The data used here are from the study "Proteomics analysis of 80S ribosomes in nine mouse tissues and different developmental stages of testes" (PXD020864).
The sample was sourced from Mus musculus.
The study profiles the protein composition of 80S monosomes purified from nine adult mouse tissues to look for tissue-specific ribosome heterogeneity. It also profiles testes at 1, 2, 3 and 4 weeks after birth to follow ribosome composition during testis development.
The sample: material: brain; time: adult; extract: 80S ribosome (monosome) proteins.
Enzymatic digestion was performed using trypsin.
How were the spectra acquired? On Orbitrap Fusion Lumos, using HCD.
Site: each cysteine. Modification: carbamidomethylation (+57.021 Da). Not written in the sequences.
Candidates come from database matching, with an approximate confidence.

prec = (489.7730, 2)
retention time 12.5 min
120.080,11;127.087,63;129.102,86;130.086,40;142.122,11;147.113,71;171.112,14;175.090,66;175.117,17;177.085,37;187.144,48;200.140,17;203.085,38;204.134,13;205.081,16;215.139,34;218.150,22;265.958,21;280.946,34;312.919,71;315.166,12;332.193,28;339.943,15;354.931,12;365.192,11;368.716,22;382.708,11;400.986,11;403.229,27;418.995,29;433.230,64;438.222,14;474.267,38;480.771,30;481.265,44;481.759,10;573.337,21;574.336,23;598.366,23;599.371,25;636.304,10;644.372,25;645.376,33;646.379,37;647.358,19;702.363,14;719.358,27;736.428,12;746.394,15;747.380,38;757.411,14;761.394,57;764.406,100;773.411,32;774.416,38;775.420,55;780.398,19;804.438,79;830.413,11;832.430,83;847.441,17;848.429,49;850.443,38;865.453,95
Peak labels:
mz,ion
147.11,y1
218.15,y2
332.19,y3
764.41,y6
382.71,y6^2+
865.45,y7
433.23,y7^2+
215.14,b2
761.39,b6
832.43,b7
129.10,y1-18
130.09,y1-17
200.14,y2-18
315.17,y3-17
746.39,y6-18
747.38,y6-17
847.44,y7-18
848.43,y7-17
187.14,a2
804.44,a7
480.77,precursor-18^2+
120.08,imm. F
Leading candidate: LTFRENAK
Match probability: 0.99
Molecular formula: C43H71N13O13
Mass error: +2.1 ppm
Matched intensity: 48%
Bonds covered: 5 of 7
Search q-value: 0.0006
Species: Mus musculus